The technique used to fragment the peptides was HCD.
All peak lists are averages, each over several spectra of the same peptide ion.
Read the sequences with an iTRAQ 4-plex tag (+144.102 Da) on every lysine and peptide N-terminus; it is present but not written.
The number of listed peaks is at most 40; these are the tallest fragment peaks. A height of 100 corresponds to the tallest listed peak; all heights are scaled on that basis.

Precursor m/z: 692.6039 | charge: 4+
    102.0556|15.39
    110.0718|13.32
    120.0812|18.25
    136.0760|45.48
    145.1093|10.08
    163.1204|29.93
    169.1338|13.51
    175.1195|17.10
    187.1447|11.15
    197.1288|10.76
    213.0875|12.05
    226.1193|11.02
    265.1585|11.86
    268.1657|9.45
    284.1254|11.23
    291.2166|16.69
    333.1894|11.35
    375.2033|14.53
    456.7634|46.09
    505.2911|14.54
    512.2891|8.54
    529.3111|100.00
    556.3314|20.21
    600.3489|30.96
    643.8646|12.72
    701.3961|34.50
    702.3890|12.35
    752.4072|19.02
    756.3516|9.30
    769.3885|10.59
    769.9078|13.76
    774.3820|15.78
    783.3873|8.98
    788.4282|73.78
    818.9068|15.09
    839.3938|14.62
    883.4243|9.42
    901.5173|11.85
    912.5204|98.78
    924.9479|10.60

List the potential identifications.
  RPLGNFT(ph)PPPTYAETLSTAPVASR (confident)

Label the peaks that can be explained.
imm(E) at 102.0556, imm(F) at 120.0812, imm(Y) at 136.0760, tag ion at 145.1093, int PV-CO at 169.1338, y1+ at 175.1195, int PV at 197.1288, y5++ at 265.1585, int PLG at 268.1657, y3+ at 333.1894, b7-H3PO4++ at 456.7634, b8-H3PO4++ at 505.2911, y5-NH3+ at 512.2891, y5+ at 529.3111, y6+ at 600.3489, y7+ at 701.3961, y7+ 13C at 702.3890, b12-H2O++ at 774.3820, b12++ at 783.3873, y8+ at 788.4282, b13++ at 818.9068, b14++ at 883.4243, y9+ at 901.5173, b7-H3PO4+ at 912.5204, b15-H2O++ at 924.9479

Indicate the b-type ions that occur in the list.
b12, b13 and b14.